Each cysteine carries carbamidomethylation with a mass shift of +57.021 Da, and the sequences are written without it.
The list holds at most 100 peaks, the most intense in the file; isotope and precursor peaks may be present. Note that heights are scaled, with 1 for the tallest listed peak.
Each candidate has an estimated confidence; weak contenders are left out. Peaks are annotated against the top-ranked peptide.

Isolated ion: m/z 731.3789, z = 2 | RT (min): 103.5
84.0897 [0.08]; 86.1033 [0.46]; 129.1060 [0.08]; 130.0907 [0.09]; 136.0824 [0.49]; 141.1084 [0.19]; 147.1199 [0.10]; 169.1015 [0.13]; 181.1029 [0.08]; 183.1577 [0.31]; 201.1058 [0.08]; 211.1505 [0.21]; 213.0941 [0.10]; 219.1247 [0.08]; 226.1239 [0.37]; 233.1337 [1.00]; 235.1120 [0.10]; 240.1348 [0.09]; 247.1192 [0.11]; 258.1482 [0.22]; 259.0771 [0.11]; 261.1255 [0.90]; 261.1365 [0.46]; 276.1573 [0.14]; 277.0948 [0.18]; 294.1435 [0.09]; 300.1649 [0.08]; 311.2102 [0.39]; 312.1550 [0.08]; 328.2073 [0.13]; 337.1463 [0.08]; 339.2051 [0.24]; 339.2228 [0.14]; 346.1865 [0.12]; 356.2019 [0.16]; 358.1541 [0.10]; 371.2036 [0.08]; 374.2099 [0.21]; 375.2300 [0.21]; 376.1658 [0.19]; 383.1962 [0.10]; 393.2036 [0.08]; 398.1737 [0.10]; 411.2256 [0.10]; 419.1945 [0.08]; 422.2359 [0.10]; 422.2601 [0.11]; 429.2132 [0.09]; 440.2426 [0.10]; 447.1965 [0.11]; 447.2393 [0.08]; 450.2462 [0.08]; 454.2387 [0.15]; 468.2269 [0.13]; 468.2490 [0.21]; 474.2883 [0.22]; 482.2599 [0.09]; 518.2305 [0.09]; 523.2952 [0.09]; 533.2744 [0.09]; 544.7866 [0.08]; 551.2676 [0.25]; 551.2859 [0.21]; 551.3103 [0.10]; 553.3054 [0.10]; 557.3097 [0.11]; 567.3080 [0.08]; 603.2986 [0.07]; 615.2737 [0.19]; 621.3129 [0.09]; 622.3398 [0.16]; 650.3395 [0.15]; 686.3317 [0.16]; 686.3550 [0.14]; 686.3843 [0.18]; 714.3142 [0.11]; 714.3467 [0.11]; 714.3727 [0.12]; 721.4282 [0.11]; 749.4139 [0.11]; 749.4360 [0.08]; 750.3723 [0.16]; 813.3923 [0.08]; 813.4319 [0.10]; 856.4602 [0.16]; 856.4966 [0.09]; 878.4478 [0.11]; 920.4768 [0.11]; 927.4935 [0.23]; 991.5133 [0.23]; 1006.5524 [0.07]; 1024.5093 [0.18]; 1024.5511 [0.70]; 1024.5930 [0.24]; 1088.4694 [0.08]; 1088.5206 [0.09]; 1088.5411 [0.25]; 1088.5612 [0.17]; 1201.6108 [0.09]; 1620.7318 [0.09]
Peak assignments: y1-NH3 (130.0907) | a2 (233.1337) | y2-H2O (258.1482) | b2 (261.1255) | y2 (276.1573) | internal IPAG (339.2051) | b3-H2O (356.2019) | b3 (374.2099) | y3 (375.2300) | internal GIEM[Oxidation] (447.1965) | internal PAGIE (468.2490) | y4 (474.2883) | y10++ (544.7866) | y5-H2O (603.2986) | internal PAGIEM[Oxidation] (615.2737) | y5 (621.3129) | y6 (750.3723) | y8 (920.4768) | y9 (991.5133) | y10 (1088.5612) | y11 (1201.6108)
Proposed sequence: YPIPAGIEM[Oxidation]VVEK (confidence 0.99)
Modified residues: oxidation on M9; Elemental formula: C67H108N14O20S; Calculated mass: 1460.7585 Da; Share of listed intensity explained: 30%; Taxon: Helicobacter pylori; Observed mass: 1460.743 Da; Order not fixed by the main ion series: Y1-P2, G6-I7, E12-K13

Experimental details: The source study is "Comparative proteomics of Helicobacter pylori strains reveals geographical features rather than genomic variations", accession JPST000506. Recorded for this sample: organism: Helicobacter pylori. The proteins underwent trypsin digestion.